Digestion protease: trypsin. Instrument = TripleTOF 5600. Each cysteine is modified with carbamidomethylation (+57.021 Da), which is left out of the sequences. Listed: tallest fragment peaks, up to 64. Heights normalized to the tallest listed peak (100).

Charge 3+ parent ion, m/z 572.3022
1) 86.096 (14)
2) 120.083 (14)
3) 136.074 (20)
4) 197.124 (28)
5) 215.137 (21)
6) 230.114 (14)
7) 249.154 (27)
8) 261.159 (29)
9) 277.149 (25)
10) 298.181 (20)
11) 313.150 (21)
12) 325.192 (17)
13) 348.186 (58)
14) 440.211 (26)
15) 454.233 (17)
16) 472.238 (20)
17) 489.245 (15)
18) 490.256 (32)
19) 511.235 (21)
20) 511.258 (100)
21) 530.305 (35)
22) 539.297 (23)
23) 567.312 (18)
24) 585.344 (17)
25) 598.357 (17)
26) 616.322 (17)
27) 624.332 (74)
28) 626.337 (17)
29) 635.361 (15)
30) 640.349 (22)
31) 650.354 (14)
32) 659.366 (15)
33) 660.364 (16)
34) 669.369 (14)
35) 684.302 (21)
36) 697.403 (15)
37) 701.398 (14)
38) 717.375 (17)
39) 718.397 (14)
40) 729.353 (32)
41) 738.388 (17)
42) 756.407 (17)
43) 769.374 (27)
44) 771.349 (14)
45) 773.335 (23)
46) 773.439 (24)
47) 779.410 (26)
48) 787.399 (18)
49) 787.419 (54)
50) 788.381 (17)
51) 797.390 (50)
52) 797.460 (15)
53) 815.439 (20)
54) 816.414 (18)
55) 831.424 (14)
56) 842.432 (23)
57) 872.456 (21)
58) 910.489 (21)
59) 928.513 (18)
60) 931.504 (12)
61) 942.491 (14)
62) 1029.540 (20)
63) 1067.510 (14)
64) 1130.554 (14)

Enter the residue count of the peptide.
Number of residues: 14.

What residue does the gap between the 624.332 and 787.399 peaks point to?
Subtraction gives 163.067, which matches the residue mass of tyrosine (Y) (163.063).

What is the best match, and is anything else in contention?
ELTQLTELYLYSNK (confidence 0.99)

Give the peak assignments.
86.10 is imm L/I | 136.07 is imm Y | 215.14 is a2 | 261.16 is y2 | 348.19 is y3 | 454.23 is b4-H2O | 472.24 is b4 | 511.26 is y4 | 567.31 is b5-H2O | 624.33 is y5 | 769.37 is y6-H2O | 787.40 is y6 | 797.39 is b7-H2O | 910.49 is b8-H2O | 928.51 is b8 | 1029.54 is y8 | 1130.55 is y9

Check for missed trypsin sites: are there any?
Zero.

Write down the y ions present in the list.
y2, y3, y4, y5, y6, y8 and y9.

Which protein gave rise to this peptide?
Leucine-rich repeat protein SHOC-2 (SHOC2, Q9UQ13), residues 121 to 134.

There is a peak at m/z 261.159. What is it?
m/z 261.159 is identified as y2, representing the last 2 residues (NK), charge 1+.